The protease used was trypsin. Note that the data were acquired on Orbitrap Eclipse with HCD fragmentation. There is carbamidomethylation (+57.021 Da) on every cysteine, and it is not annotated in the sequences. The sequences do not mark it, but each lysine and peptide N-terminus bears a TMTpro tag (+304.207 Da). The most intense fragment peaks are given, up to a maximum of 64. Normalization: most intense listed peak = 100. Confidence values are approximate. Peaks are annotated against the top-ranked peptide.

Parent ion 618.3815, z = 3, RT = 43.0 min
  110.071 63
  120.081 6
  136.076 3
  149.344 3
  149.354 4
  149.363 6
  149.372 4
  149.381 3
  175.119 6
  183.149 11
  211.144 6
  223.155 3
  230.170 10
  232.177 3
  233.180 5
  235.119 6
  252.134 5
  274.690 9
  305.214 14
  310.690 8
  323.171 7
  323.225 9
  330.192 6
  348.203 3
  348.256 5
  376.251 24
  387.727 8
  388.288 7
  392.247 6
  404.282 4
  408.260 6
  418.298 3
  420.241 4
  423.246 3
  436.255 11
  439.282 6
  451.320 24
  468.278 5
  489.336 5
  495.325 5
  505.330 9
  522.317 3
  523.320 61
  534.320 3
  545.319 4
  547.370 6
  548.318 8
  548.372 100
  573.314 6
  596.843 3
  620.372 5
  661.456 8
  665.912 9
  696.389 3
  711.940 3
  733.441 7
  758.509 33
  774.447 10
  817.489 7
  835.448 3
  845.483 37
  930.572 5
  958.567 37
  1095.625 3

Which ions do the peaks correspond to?
imm. H 110.071
imm. F 120.081
internal PL-CO 183.149
internal PL 211.144
internal HP 235.119
internal PPG 252.134
y2²⁺ 274.690
tag ion 305.214
internal PPGA 323.171
internal LHP 348.203
a1 348.256
b1 376.251
internal PPGAL 436.255
y1 451.320
a2 495.325
b2 523.320
b8²⁺ 548.318
y2 548.372
internal PPGALH 573.314
b9²⁺ 596.843
b3 620.372
y3 661.456
y10²⁺ 665.912
y4 758.509
b5 774.447
a6 817.489
b6 845.483
a7 930.572
b7 958.567
b8 1095.625

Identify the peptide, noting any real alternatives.
AFPPGALHPLPK
Certainty: 99%